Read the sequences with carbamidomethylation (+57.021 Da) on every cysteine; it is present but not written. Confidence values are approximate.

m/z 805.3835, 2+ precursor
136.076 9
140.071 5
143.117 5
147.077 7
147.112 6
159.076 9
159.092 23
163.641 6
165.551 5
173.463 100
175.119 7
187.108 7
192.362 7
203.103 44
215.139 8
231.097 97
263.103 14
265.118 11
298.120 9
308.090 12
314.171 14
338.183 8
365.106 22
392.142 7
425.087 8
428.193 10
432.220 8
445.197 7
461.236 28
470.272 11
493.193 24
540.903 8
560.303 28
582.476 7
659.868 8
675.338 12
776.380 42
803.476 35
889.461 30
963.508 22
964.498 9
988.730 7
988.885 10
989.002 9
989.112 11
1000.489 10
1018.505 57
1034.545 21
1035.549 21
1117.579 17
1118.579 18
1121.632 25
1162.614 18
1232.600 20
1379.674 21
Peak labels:
147.11 y1
461.24 y4
560.30 y5
675.34 y6
776.38 y7
889.46 y8
1018.51 y9
1117.58 y10
1232.60 y11
1379.67 y12
231.10 b2
493.19 b4
1000.49 y9-H2O
203.10 a2
215.14 LT internal
263.10 FD internal
392.14 EFD internal
1118.58 y10 isotope
Leading candidate: TEFDVELTDVGQEK (99%)
Elemental formula: C69H108N16O28
Monoisotopic mass: 1608.7519 Da
Mass error: +0.3 ppm
Intensity explained: 48%
Bond coverage: 10 of 13
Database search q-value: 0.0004
Residues whose order the peaks leave open: T1-E2, G11-E13

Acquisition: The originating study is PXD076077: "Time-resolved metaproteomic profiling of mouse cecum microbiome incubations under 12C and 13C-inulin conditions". The digesting enzyme was trypsin. Fragment spectra were generated by HCD and measured on Orbitrap Fusion.